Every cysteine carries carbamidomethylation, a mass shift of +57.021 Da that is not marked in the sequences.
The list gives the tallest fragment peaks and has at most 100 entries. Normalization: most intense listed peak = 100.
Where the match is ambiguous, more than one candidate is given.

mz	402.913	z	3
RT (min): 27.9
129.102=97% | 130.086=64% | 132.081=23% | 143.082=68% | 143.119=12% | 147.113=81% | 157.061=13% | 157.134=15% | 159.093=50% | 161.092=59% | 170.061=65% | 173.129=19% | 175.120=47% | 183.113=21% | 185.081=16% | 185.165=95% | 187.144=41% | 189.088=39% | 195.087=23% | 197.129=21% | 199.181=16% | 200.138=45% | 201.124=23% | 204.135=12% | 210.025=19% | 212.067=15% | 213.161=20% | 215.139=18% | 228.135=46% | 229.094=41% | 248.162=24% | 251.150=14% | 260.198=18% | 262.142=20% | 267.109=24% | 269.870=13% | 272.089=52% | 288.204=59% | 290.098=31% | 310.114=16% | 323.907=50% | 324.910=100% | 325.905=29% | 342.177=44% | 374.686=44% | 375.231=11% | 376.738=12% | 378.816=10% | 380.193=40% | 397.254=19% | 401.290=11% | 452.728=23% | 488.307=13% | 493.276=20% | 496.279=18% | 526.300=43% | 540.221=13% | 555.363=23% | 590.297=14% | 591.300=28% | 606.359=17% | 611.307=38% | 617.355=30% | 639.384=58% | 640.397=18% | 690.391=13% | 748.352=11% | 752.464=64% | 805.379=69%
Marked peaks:
147.113 y1 +K
260.198 y2 +I
397.254 y3 +H
526.300 y4 +E
639.384 y5 +I
752.464 y6 +L
376.738 y6++
228.135 b2 +LN
342.177 b3 +N
129.102 y1-H2O
130.086 y1-NH3
200.138 a2
380.193 IEH internal
493.276 LIEH internal
Proposed sequence: LNNILIEHIK, 99%
Modified residues: none
Bonds covered: 8 of 9
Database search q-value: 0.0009
Measured neutral mass: 1205.717 Da
Stretches of unproven order: L1-N2

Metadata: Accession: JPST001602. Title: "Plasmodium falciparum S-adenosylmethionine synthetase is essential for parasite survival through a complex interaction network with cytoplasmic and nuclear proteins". The sample: organism: Plasmodium falciparum; strain: NF54; extract: streptavidin pull-down of biotinylated proteins; method: nanoLC-MS/MS Orbitrap Exploris 480 DDA positive mode. For digestion, trypsin was used. Method used for fragmentation: HCD.